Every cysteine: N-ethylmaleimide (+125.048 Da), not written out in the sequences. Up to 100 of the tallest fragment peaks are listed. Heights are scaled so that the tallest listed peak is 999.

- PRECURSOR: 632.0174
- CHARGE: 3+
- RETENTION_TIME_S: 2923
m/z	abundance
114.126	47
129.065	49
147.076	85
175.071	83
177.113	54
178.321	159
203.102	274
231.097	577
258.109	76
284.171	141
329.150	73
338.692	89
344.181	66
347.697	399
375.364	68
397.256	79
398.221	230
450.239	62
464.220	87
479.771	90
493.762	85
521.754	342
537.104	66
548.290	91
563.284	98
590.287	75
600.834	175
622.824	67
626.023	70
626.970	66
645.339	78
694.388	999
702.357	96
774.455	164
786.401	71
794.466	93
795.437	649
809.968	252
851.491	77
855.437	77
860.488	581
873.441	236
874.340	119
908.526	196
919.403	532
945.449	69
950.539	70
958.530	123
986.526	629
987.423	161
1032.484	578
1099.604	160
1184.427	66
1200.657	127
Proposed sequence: SSTASRPVSLITPAELHK (prob. 99%)
Molecular formula: C82H140N24O27
Calculated mass: 1893.0320 Da
Explained intensity: 59%
Observed mass: 1893.030 Da
Termini: one end was not made by the enzyme
Order taken from the database: S5-R6, P7-V8, P13-E15, H17-K18
Fragment assignments: 147.076 -> a(2), 175.071 -> b(2), 258.109 -> b(3)-H2O, 284.171 -> y(2), 329.150 -> b(4)-H2O, 338.692 -> y(6)-H2O^2+, 347.697 -> y(6)^2+, 397.256 -> y(3), 398.221 -> y(7)^2+, 493.762 -> b(10)^2+, 590.287 -> b(6), 600.834 -> b(12)^2+, 694.388 -> y(6), 774.455 -> y(14)^2+, 786.401 -> b(8), 795.437 -> y(7), 809.968 -> y(15)^2+, 851.491 -> y(16)-H2O^2+, 855.437 -> b(9)-H2O, 860.488 -> y(16)^2+, 873.441 -> b(9), 908.526 -> y(8), 958.530 -> a(10), 986.526 -> b(10), 1099.604 -> b(11), 1200.657 -> b(12)

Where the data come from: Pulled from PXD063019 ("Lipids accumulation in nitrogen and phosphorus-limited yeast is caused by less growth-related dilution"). The study covers Yarrowia lipolytica and Rhodotorula toruloides. Experimental condition: strain: IFO0880; material: cells; method: label-free data-dependent acquisition, Orbitrap Fusion Lumos. Digestion of the proteins employed trypsin. MS2 fragmentation method: HCD.